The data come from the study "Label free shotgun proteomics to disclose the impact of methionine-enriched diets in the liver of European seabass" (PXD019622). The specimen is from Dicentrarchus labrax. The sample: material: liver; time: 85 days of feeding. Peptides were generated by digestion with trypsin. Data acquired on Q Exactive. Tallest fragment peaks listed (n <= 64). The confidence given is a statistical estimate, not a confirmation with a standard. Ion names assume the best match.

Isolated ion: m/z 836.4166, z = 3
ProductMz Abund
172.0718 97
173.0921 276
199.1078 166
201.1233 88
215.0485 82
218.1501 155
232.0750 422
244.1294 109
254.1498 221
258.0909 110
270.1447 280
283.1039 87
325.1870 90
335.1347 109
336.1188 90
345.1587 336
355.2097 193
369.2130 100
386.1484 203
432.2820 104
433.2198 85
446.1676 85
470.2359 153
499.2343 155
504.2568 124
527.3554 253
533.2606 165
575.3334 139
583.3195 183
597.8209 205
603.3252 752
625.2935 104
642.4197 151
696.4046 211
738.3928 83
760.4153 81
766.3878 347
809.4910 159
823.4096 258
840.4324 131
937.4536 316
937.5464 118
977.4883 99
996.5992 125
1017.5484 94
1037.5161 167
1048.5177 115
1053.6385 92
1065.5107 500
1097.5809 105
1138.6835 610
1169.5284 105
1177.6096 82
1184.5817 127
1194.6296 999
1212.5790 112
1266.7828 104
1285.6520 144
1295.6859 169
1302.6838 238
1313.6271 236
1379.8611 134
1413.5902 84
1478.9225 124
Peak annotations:
* 218.1501 = y2
* 355.2097 = y3
* 470.2359 = y4
* 583.3195 = y5
* 696.4046 = y6
* 809.4910 = y7
* 937.5464 = y8
* 1097.5809 = y9
* 1194.6296 = y10
* 597.8209 = y10(2+)
* 1295.6859 = y11
* 433.2198 = b3
* 504.2568 = b4
* 603.3252 = b5
* 766.3878 = b6
* 823.4096 = b7
* 937.4536 = b8
* 1065.5107 = b9
* 533.2606 = b9(2+)
* 1212.5790 = b10
* 1313.6271 = b11
* 201.1233 = y2-NH3
* 1177.6096 = y10-NH3
* 575.3334 = a5
* 738.3928 = a6
* 1037.5161 = a9
* 1184.5817 = a10
* 172.0718 = GN internal
* 199.1078 = TP internal
* 258.0909 = PC(+57.02) internal
* 335.1347 = YGN internal
* 386.1484 = PC(+57.02)Q internal
* 499.2343 = PC(+57.02)QL internal
Match: RFEAVYGNQFTPC(+57.02)QLLLDHAK, probability 90%
Chemical formula: C113H171N31O32S
Calculated monoisotopic mass: 2506.2427 Da
Precursor mass error: -5.9 ppm
Share of listed intensity explained: 58%
Order not fixed by the main ion series: R1-E3, A20-K21
Likely also present: TAAC(+57.02)LAAGNTVVLKPAQVTPLTALK [z=3] - b2 173.0921, b3 244.1294, y4 432.2820, y6 642.4197, y11 1138.6835, y12 1266.7828, y13 1379.8611, y14 1478.9225